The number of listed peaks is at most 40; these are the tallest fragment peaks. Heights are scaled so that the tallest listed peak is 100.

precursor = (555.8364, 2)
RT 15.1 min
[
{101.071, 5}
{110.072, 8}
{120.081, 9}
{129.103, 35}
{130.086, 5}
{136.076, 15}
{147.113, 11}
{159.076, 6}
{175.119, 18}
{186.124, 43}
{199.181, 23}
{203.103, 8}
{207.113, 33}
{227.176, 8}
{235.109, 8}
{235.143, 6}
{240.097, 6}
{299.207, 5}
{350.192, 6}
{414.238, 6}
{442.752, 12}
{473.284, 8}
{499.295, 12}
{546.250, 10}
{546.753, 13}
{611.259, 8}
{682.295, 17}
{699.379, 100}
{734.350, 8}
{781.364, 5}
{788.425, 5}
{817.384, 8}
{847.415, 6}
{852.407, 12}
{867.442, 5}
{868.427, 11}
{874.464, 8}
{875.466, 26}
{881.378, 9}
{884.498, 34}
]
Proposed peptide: LLGKPELGQR (99%)
Mods: none
Molecular formula: C49H87N15O14
Calculated monoisotopic mass: 1109.6557 Da
Precursor error: +2.3 ppm
Cleavages seen: 6 of 9
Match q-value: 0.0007
Stretches of unproven order: P5-E6, L7-Q9
Matched peaks: imm. Q (101.071), y1 (175.119), a2 (199.181), b2 (227.176), int(LGK) (299.207), y6²⁺ (350.192), y7²⁺ (414.238), y8²⁺ (442.752), y4 (473.284), y9²⁺ (499.295), y6 (699.379), y8 (884.498)

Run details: Sample organism: Vibrio cholerae O1 biovar El Tor str. N16961. Proteolytic enzyme: trypsin. Instrument | Orbitrap Fusion Lumos.